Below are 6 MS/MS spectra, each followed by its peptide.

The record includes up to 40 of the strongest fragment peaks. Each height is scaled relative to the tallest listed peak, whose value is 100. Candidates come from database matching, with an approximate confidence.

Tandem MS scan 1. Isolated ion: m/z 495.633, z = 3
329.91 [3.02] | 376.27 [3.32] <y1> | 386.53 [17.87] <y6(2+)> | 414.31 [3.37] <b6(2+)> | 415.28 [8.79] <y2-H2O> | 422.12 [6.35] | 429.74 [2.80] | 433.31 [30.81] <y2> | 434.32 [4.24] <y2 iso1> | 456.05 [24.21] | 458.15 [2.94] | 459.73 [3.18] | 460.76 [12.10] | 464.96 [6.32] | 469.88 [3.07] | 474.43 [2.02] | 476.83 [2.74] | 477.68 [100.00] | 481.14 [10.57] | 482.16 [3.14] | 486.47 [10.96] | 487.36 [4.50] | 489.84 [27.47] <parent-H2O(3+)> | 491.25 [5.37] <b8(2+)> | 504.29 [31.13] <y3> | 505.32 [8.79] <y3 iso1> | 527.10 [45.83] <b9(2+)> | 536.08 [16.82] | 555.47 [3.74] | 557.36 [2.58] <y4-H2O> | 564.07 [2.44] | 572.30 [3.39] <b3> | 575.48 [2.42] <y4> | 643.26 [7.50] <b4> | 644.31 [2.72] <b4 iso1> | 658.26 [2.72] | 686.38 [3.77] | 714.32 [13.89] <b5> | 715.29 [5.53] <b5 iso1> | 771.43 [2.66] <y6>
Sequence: [TMT6plex]-NEVAALT[Dehydrated]AAGK[TMT6plex]
Confidence: probable, 90%

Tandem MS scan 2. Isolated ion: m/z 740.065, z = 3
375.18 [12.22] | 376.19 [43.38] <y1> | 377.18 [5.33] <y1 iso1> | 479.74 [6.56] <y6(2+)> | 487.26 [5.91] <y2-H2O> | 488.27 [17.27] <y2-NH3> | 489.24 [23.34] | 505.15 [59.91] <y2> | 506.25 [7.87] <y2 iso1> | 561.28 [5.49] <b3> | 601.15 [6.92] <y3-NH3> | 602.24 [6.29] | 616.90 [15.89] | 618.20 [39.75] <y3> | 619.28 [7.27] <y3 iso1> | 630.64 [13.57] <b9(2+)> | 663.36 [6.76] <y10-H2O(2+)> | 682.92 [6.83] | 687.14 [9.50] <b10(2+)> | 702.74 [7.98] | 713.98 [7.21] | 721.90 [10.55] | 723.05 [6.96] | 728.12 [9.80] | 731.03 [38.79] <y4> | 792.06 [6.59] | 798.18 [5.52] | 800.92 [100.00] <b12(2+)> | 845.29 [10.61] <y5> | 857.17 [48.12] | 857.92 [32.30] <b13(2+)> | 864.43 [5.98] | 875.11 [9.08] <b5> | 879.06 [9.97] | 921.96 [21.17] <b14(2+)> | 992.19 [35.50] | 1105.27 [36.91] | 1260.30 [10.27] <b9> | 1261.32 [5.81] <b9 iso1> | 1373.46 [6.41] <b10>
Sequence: [TMT6plex]-LFAC[Trioxidation]YNDGVINLLEK[TMT6plex]
Confidence: probable, 85%

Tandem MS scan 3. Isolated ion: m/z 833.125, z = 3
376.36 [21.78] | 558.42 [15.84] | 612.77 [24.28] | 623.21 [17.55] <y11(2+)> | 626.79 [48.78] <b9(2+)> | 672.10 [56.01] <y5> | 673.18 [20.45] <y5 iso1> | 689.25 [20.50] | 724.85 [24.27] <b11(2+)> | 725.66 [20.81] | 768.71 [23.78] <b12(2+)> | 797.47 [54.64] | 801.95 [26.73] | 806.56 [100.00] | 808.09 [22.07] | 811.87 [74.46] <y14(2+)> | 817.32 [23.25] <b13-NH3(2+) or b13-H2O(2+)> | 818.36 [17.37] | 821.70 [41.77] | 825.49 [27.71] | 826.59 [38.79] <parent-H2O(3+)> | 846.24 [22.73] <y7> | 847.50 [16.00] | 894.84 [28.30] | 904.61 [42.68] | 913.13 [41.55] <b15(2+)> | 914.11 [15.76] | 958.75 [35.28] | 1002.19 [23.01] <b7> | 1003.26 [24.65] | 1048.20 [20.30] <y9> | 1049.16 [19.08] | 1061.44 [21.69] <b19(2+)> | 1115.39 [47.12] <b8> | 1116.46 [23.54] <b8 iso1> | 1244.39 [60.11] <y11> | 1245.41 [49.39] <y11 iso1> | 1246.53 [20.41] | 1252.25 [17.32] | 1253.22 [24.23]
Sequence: [TMT6plex]-LGELTMQLHPVSDSSPAGAK[TMT6plex] as its M+1 isotope
Confidence: secure, 99%

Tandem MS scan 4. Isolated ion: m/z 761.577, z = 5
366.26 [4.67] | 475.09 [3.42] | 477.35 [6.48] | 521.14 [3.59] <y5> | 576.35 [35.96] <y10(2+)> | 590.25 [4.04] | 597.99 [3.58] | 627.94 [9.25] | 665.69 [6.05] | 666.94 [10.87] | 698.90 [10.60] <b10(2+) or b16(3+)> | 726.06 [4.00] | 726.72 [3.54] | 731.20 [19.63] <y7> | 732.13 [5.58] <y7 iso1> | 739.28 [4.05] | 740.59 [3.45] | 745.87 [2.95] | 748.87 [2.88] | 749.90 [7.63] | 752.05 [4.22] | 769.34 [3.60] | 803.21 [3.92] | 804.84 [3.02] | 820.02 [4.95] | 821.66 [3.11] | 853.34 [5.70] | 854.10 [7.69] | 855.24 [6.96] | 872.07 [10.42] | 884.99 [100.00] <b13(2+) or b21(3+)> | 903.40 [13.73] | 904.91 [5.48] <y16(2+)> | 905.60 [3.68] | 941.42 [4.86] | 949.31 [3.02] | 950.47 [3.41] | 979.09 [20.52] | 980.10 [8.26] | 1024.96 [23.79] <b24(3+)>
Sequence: [TMT6plex]-LTEAC[Carbamidomethyl]AHLRDPDC[Carbamidomethyl]LLVATDRDPWHPLSDGSR as its M+1 isotope
Confidence: probable, 90%

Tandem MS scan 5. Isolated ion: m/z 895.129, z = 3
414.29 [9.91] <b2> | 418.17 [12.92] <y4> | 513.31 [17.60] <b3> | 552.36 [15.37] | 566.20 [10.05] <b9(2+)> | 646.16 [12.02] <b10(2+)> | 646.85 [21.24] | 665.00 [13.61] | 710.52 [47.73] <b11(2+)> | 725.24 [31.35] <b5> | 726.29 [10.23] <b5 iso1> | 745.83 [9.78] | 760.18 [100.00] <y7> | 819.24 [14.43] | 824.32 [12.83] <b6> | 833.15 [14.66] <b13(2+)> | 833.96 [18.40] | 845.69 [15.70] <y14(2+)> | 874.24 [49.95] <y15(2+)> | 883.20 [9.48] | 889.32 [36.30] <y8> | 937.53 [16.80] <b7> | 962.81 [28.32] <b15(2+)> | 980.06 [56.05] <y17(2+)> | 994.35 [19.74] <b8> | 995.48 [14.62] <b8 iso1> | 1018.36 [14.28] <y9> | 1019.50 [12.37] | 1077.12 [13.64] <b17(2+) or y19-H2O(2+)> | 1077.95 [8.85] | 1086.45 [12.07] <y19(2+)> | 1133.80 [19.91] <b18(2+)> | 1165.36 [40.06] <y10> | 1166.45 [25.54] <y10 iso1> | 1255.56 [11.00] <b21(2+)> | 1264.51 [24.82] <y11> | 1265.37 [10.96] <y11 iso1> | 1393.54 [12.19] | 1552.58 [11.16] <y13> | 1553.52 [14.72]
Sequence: [TMT6plex]-ALVPDVLGHC[Carbamidomethyl]QVFEETQIGGER
Confidence: secure, 99%

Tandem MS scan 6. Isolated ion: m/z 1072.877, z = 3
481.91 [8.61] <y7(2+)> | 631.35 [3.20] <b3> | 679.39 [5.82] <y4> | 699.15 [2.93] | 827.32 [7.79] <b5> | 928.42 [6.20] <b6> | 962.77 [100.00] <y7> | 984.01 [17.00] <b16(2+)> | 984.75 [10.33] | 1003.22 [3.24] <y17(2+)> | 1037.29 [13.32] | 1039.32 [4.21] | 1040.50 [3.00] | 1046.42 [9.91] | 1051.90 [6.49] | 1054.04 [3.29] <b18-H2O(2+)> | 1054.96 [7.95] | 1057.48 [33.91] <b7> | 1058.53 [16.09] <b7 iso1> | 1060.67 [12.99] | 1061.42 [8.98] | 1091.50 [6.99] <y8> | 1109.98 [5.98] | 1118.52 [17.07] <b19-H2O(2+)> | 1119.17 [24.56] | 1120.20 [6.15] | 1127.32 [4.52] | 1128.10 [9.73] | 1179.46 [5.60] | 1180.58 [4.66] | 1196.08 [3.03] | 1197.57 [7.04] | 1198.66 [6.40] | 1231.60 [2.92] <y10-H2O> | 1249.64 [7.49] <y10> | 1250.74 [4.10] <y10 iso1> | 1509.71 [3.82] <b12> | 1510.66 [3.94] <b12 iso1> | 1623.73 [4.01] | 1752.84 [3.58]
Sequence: [TMT6plex]-LQC[Carbamidomethyl]PVTEPGQGILENTGTEPGETSDK[TMT6plex] as its M+1 isotope
Confidence: probable, 90%

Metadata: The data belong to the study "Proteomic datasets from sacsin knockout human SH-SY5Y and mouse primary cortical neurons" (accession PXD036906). Organism: Mus musculus. Protease used: trypsin. The experiment used CID for fragmentation. Low-resolution MS/MS; allow 0.5 m/z on fragment masses.